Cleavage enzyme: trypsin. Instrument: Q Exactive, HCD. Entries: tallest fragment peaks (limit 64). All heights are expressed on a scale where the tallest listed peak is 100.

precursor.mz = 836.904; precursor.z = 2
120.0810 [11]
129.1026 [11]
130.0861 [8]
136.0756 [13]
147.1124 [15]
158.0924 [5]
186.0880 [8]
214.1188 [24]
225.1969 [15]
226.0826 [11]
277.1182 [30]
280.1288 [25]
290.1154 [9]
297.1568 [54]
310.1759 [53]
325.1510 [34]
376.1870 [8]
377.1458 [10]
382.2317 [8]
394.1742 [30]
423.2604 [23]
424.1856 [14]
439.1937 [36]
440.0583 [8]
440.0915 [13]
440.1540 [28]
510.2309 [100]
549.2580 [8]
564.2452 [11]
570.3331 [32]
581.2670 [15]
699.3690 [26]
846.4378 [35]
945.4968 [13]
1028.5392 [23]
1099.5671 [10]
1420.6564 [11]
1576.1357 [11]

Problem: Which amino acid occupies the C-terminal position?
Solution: K (lysine).

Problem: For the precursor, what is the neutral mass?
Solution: The calculation (m/z − 1.00728) × 2 returns 1671.793 Da.

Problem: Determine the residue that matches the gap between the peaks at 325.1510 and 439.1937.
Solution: The separation is 114.0427, consistent with asparagine (N) at residue mass 114.0429.

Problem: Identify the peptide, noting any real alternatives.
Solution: [Gln->pyro-Glu]-QNVNAAM[Oxidation]VFEFLYK (99%)

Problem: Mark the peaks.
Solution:
120.0810 → F immonium
129.1026 → y1-H2O
130.0861 → y1-NH3
136.0756 → Y immonium
147.1124 → y1
158.0924 → NA-CO internal
186.0880 → NA internal
214.1188 → NV internal
226.0826 → b2
277.1182 → FE internal
290.1154 → AAM[Oxidation] internal
297.1568 → a3
310.1759 → y2
325.1510 → b3
376.1870 → VFE internal
423.2604 → y3
424.1856 → FEF internal
439.1937 → b4
510.2309 → b5
564.2452 → b6-NH3
570.3331 → y4
581.2670 → b6
699.3690 → y5
846.4378 → y6
1028.5392 → y8-CH4SO